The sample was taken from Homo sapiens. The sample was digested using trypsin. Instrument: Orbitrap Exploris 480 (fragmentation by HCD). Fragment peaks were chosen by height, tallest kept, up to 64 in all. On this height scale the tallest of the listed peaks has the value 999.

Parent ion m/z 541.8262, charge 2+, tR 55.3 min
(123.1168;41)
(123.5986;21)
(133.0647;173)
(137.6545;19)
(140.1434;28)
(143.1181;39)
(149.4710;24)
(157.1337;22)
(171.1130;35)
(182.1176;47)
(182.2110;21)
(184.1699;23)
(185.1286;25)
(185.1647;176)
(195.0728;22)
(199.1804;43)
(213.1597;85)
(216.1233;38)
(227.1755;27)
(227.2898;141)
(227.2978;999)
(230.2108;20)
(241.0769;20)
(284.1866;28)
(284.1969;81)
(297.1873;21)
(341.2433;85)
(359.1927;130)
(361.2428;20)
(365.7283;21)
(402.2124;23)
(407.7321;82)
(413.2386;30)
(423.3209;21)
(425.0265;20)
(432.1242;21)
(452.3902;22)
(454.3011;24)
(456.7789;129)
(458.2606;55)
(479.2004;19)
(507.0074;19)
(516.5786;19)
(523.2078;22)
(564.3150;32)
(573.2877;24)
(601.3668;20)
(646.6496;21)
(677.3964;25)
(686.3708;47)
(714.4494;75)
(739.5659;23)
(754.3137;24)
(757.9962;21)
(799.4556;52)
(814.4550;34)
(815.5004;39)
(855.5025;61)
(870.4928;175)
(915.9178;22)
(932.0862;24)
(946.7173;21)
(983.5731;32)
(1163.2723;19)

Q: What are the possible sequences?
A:
1. VLALLDVPDK: almost certain, 99%

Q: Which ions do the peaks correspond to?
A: 185.1647 a2, 213.1597 b2, 284.1969 b3, 359.1927 y3, 413.2386 internal ALLD, 458.2606 y4, 573.2877 y5, 686.3708 y6, 799.4556 y7, 870.4928 y8, 983.5731 y9

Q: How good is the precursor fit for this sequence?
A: Against the calculated m/z of 541.8264, the error is -0.4 ppm.

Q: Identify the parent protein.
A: Golgi-resident adenosine 3',5'-bisphosphate 3'-phosphatase (BPNT2, Q9NX62), residues 273 to 282.

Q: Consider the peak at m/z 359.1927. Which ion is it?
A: m/z 359.1927 is assigned as y3, that is, the last 3 residues (PDK), charge 1+.

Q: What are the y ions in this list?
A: y3, y4, y5, y6, y7, y8 and y9.